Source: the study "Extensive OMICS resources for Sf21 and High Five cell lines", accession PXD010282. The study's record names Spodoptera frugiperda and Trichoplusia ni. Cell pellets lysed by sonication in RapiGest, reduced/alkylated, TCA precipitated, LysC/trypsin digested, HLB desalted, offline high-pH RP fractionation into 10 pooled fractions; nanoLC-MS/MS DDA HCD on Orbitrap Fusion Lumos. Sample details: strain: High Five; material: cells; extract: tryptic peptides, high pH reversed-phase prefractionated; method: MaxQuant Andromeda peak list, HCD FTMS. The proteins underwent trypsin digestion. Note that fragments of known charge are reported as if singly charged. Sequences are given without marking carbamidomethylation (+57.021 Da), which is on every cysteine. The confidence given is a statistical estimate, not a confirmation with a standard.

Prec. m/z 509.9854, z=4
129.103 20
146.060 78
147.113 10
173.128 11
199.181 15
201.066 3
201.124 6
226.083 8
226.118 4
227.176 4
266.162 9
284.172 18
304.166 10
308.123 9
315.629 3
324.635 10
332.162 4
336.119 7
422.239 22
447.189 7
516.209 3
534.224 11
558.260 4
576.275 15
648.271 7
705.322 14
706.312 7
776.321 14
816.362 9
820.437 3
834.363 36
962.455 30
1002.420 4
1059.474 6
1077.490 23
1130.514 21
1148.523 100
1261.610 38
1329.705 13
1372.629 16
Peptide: W[+31.9898]LDSNQLADKEEYEHK
Posterior probability: 90%
Formula: C88H129N23O33 | Matched intensity: 67% | Bond coverage: 13 of 15 | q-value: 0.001 | Observed mass: 2035.912 Da
Matched peaks: 147.113 [y1], 284.172 [y2], 576.275 [y4], 705.322 [y5], 834.363 [y6], 962.455 [y7], 1077.490 [y8], 1148.523 [y9], 1261.610 [y10], 332.162 [b2], 447.189 [b3], 534.224 [b4], 648.271 [b5], 776.321 [b6], 129.103 [y1-H2O], 266.162 [y2-H2O], 558.260 [y4-H2O], 816.362 [y6-H2O], 1059.474 [y8-H2O], 1130.514 [y9-H2O], 1372.629 [y11-NH3], 516.209 [b4-H2O], 304.166 [a2]